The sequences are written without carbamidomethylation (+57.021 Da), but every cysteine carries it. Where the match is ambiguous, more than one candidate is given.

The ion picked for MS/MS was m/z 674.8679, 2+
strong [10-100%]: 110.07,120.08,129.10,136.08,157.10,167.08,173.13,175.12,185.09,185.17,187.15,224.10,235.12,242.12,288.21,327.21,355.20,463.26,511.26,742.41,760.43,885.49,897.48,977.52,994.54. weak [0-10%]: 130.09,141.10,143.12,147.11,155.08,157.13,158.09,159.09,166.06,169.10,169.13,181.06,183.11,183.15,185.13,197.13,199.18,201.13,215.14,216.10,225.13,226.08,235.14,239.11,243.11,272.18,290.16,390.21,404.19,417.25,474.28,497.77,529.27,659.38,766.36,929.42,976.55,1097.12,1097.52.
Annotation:
- H immonium, 110.07
- a2, 157.10
- y1-NH3, 158.09
- b2-H2O, 167.08
- y1, 175.12
- b2, 185.09
- internal TL-CO, 187.15
- internal TL-H2O, 197.13
- internal TL, 215.14
- b3-H2O, 224.10
- internal PH, 235.12
- internal HT, 239.11
- b3, 242.12
- y2, 288.21
- a4, 327.21
- b4, 355.20
- y3, 417.25
- y8^2, 497.77
- y4-NH3, 529.27
- y5, 659.38
- y6-H2O, 742.41
- y6, 760.43
- y7, 897.48
- y8-NH3, 977.52
- y8, 994.54
Suggested sequence: PSGLPHTLEELR [99%]
Mods: none; Theoretical neutral mass: 1347.7147 Da; Error: +4.9 ppm; Matched intensity: 66%; Bond coverage: 9 of 11; Species: Homo sapiens; Observed mass: 1347.721 Da; Residues whose order the peaks leave open: P1-S2, L8-E9

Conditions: Biological source: Homo sapiens. Fragmentation mode: HCD.